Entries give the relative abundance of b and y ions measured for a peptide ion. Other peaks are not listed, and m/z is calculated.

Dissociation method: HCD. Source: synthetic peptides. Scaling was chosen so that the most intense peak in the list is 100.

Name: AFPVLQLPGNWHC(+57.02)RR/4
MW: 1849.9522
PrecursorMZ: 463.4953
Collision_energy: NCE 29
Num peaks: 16
175.119 3 y1
219.113 5 b2
316.166 3 b3
361.507 16 y8^3+
407.698 1 y5^2+
415.234 4 b4
464.720 1 y6^2+
493.230 9 y7^2+
528.318 6 b5
541.757 100 y8^2+
544.956 8 y13^3+
598.299 11 y9^2+
656.377 6 b6
662.328 10 y10^2+
718.870 27 y11^2+
768.404 7 y12^2+

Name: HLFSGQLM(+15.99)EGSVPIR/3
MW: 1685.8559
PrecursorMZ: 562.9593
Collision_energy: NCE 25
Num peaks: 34
175.119 6 y1
193.132 7 y3^2+
242.666 2 y4^2+
243.129 1 b4^2+
251.150 11 b2
288.203 2 y2
335.669 12 b6^2+
379.214 2 y7^2+
385.256 60 y3
392.211 40 b7^2+
398.219 6 b3
452.731 34 y8^2+
465.729 40 b8^2+
484.324 15 y4
485.251 5 b4
509.273 19 y9^2+
530.250 14 b9^2+
542.272 8 b5
558.761 6 b10^2+
571.356 26 y5
573.303 1 y10^2+
602.277 4 b11^2+
628.378 85 y6
670.331 98 b6
718.864 2 y13^2+
757.420 100 y7
783.415 79 b7
904.456 33 y8
930.450 12 b8
1017.540 4 y9
1059.493 2 b9
1116.514 1 b10
1203.546 4 b11
1302.615 2 b12

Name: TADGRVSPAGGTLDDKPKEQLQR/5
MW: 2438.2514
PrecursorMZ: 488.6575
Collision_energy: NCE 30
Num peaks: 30
173.092 42 b2
175.119 12 y1
288.119 7 b3
303.178 8 y2
344.175 4 b7^2+
381.216 21 y9^3+
401.233 6 y6^2+
416.262 4 y3
449.759 41 y7^2+
457.253 30 y11^3+
485.241 13 b11^2+
490.935 13 y12^3+
501.242 5 b5
509.942 16 y13^3+
513.806 27 y8^2+
528.950 16 y14^3+
544.320 10 y4
571.320 46 y9^2+
584.979 27 y16^3+
628.833 92 y10^2+
673.363 15 y5
685.375 60 y11^2+
687.342 21 b7
718.054 7 y20^3+
735.899 18 y12^2+
764.410 27 y13^2+
792.921 100 y14^2+
828.439 28 y15^2+
898.510 52 y7
969.475 8 b11

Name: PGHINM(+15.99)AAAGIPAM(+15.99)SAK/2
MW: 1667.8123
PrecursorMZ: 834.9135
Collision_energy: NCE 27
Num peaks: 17
292.140 34 b3
305.182 8 y3
405.224 31 b4
519.267 18 b5
620.307 100 y6
737.340 6 b7
757.876 31 y15^2+
786.387 8 y16^2+
790.413 24 y8
808.377 9 b8
861.450 23 y9
879.414 9 b9
932.487 18 y10
936.436 8 b10
1003.524 9 y11
1049.520 85 b11
1264.602 26 y13

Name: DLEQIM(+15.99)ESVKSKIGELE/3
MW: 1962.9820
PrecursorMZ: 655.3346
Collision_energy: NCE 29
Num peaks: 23
148.060 18 y1
229.118 77 b2
261.145 12 y2
358.161 21 b3
447.209 4 y4
452.261 2 y8^2+
486.219 8 b4
545.311 8 y10^2+
560.293 6 y5
599.304 4 b5
609.832 18 y11^2+
683.350 60 y12^2+
688.388 4 y6
739.892 67 y13^2+
775.420 11 y7
803.921 59 y14^2+
852.430 2 b15^2+
868.443 100 y15^2+
903.515 8 y8
1002.583 2 y9
1089.615 4 y10
1218.658 5 y11
1365.693 1 y12

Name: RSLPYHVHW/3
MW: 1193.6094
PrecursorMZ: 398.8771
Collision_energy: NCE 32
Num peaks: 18
205.097 10 y1
227.642 1 b4^2+
244.140 13 b2
289.645 6 y4^2+
342.156 41 y2
357.224 100 b3
377.703 21 b6^2+
419.703 2 y6^2+
427.238 3 b7^2+
441.224 8 y3
454.277 2 b4
495.767 2 b8^2+
578.283 10 y4
617.341 42 b5
741.347 4 y5
754.399 12 b6
838.399 2 y6
853.468 16 b7

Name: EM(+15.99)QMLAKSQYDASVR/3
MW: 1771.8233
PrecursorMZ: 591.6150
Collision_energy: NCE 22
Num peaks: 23
274.145 1 y5^2+
277.085 12 b2
355.677 12 y6^2+
361.219 7 y3
405.144 2 b3
419.706 4 y7^2+
432.257 14 y4
463.222 7 y8^2+
468.220 5 b8^2+
527.270 52 y9^2+
532.249 5 b9^2+
536.184 2 b4
547.283 30 y5
562.788 100 y10^2+
619.330 86 y11^2+
649.268 2 b5
684.851 45 y12^2+
710.347 39 y6
720.305 4 b6
748.880 55 y13^2+
822.398 2 y14^2+
838.405 2 y7
925.437 9 y8